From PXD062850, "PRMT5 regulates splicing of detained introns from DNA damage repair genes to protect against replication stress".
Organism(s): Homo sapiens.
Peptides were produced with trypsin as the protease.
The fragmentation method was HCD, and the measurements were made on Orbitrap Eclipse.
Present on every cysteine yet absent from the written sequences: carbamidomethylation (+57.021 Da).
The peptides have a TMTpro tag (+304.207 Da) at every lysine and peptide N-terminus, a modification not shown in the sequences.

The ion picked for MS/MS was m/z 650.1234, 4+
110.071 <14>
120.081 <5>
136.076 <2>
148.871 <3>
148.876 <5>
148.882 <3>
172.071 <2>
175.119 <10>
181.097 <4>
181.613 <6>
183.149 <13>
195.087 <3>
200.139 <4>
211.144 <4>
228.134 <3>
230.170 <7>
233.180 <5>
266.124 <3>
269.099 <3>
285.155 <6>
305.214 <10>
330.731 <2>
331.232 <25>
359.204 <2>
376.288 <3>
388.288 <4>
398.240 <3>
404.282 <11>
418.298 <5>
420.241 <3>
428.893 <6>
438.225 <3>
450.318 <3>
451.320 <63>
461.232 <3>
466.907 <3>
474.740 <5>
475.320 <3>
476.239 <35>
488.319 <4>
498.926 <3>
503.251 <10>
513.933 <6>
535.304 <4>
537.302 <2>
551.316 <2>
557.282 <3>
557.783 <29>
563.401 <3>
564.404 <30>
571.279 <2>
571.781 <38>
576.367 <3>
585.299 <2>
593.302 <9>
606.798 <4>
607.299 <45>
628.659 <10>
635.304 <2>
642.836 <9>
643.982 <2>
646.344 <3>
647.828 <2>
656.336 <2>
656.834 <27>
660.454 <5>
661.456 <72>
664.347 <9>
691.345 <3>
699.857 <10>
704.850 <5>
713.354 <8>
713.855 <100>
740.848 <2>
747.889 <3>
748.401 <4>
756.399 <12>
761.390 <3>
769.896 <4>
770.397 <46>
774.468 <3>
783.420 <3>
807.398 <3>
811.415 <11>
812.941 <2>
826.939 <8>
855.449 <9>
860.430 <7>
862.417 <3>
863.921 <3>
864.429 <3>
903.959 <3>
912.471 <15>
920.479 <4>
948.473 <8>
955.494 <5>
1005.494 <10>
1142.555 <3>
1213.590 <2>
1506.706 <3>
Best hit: TEEFHGHAVNLLGNLPLK - 99%
PTMs: only the fixed ones
Explained intensity: 71%
Backbone bonds with an ion: 16 of 17
Source protein: Chaperone Ric-8A (RIC8A, Q9NPQ8)
Residues: 268-285
Order not fixed by the main ion series: T1-E2
Assigned peaks:
451.320 → y1+
564.404 → y2+
661.456 → y3+
331.232 → y3++
535.304 → b2+
664.347 → b3+
811.415 → b4+
948.473 → b5+
474.740 → b5++
1005.494 → b6+
503.251 → b6++
1142.555 → b7+
571.781 → b7++
1213.590 → b8+
607.299 → b8++
656.834 → b9++
438.225 → b9+++
713.855 → b10++
476.239 → b10+++
770.397 → b11++
513.933 → b11+++
826.939 → b12++
855.449 → b13++
912.471 → b14++
646.344 → b15+++
647.828 → b9-H2O++
704.850 → b10-H2O++
761.390 → b11-H2O++
903.959 → b14-NH3++
783.420 → a4+
920.479 → a5+
172.071 → int GN
183.149 → int LP-CO
195.087 → int HG
200.139 → int NL-CO
211.144 → int LP
228.134 → int NL
266.124 → int GHA
285.155 → int AVN
398.240 → int AVNL
110.071 → imm. H
120.081 → imm. F
305.214 → cleaved tag